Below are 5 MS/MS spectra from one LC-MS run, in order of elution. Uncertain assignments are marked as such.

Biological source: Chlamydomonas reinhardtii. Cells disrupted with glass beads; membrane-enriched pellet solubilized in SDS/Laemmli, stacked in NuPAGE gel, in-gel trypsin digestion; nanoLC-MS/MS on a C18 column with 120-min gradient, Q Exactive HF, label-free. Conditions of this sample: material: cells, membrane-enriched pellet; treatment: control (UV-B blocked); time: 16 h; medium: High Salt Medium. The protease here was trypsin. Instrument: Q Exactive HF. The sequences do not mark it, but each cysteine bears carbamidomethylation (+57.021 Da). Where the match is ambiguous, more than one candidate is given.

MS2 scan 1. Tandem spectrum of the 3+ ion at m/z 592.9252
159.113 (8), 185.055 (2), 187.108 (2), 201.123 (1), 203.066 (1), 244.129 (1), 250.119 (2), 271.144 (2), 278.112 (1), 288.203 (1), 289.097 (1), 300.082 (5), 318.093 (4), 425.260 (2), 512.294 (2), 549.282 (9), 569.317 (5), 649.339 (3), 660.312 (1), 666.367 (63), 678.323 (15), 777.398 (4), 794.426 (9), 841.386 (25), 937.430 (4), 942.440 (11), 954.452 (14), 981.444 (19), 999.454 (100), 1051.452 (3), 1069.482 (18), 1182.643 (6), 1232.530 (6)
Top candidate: DSDLNYDCQPGSHLR
Confidence in the match: 99%
Labelled peaks:
y2	288.203
y3	425.260
y4	512.294
y5	569.317
y6	666.367
y7	794.426
y8	954.452
y9	1069.482
b2	203.066
b3	318.093
y6-NH3	649.339
y7-NH3	777.398
y8-NH3	937.430
b2-H2O	185.055
b3-H2O	300.082
int. NY-CO	250.119
int. NY	278.112
int. CQ	289.097

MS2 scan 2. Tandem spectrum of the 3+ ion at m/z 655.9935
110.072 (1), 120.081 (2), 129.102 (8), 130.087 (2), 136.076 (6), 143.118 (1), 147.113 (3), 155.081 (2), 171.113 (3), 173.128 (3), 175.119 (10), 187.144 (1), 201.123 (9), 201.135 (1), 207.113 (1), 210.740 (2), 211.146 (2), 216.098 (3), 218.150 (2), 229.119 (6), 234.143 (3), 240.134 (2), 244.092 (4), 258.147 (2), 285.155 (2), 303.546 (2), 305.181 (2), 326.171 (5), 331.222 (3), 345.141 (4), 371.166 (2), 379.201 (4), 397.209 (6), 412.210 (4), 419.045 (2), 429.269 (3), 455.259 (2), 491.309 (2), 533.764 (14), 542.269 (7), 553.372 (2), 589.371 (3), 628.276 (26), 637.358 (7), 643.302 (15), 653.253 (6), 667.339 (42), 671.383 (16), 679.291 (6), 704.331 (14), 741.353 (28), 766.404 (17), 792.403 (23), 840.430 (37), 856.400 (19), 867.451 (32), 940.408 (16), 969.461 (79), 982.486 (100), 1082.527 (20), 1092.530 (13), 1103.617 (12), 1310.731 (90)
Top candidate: AAKDEAGLGSPEVLCYASK
Confidence in the match: 99%
Labelled peaks:
y1	147.113
y2	234.143
y3	305.181
y5	628.276
y6	741.353
y7	840.430
y8	969.461
y9++	533.764
b7	643.302
y1-H2O	129.102
y1-NH3	130.087
y7-NH3++	412.210
int. PEV	326.171
Y immonium	136.076

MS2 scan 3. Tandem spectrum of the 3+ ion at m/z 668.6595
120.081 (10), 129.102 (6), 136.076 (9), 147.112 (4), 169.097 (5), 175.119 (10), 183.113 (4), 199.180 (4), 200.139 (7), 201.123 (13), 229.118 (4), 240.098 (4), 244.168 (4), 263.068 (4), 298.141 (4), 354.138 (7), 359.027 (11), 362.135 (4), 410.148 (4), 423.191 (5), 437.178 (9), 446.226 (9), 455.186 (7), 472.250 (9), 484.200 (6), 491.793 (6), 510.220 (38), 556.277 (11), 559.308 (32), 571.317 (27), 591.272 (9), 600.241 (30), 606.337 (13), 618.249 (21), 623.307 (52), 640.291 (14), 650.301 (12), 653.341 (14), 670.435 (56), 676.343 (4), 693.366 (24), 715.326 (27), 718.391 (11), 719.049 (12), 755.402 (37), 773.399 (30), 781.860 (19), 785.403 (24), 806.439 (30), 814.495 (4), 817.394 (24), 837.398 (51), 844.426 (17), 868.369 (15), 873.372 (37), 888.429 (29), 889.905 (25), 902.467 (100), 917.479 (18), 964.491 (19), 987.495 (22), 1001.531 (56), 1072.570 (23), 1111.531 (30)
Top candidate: EVYACATHAVFSPPAVER
Confidence in the match: 90%
Labelled peaks:
y1	175.119
y5	571.317
y7	755.402
y8	902.467
y9	1001.531
y10	1072.570
y16++	888.429
b2	229.118
a2	201.123
F immonium	120.081
Y immonium	136.076
Probably co-isolated: TDHTYPTGFM[Oxidation]DVISM[Oxidation]EK [z=3] - y1 147.112, b3 354.138, y3 423.191, b4 455.186, y4 510.220, b5 618.249, y5 623.307, y7 837.398, b8 873.372

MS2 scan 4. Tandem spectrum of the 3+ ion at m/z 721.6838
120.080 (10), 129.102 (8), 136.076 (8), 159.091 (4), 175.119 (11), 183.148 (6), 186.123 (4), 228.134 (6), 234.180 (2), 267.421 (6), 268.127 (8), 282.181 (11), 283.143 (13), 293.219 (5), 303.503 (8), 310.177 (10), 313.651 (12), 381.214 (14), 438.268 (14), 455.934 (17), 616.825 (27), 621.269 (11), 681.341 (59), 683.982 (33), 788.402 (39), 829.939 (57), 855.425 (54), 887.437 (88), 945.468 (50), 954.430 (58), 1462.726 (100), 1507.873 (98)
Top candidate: LPDDM[Oxidation]LTENDEVRLPFSR
Confidence in the match: 90%
Labelled peaks:
y1	175.119
y5++	310.177
y10++	616.825
y11++	681.341
y12	1462.726
y13++	788.402
a2	183.148
F immonium	120.080

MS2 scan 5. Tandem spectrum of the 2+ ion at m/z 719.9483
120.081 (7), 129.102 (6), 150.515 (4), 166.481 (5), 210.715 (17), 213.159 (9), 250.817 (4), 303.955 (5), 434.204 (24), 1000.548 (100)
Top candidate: VLIIPSVLQLTDK
Confidence in the match: 60%
Next best: other (40%)
Labelled peaks:
y9	1000.548
b2	213.159
y1-H2O	129.102